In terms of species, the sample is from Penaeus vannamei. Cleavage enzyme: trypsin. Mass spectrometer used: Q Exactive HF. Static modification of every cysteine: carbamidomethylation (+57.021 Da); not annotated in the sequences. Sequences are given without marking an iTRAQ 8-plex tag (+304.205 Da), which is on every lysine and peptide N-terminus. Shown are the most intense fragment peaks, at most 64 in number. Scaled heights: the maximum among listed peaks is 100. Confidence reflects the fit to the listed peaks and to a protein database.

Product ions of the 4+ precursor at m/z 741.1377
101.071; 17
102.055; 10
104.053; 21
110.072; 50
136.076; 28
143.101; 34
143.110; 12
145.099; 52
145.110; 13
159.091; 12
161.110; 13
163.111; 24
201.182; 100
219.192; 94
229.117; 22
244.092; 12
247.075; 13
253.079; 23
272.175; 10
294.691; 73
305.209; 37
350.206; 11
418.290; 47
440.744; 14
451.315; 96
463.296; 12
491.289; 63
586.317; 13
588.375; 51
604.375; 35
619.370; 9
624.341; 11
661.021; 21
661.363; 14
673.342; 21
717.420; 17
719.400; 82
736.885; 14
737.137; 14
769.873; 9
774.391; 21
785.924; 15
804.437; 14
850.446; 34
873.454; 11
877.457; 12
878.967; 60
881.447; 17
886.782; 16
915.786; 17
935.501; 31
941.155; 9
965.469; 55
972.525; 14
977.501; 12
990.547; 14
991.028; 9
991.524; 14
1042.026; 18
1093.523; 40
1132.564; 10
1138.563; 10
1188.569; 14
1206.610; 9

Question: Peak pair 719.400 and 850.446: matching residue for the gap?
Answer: The gap amounts to 131.046; the matching residue is methionine (M) at residue mass 131.040.

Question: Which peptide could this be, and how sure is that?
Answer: WLDMNQLGEKEEYEHK
ID confidence: 99%
Other candidates: none

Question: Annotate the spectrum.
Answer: 451.315 y1, 719.400 b3, 294.691 y2(2+), 491.289 b1, 878.967 y9(2+), 588.375 y2, 110.072 H immonium, 305.209 cleaved tag, 604.375 b2, 850.446 b4, 935.501 y10(2+), 136.076 Y immonium, 229.117 LD internal, 104.053 M immonium, 101.071 Q immonium, 717.420 y3, 440.744 y4(2+), 991.524 y11-NH3(2+)+i, 736.885 prec-NH3(4+), 737.137 prec-NH3(4+)+i, 247.075 DM internal, 586.317 y9(3+), 463.296 a1, 159.091 W immonium, 350.206 y3-H2O(2+), 102.055 E immonium, 1138.563 y6, 991.028 y11-NH3(2+), 619.370 GEK internal

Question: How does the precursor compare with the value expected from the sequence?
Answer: The m/z calculates to 741.1440, so the error is -8.5 ppm.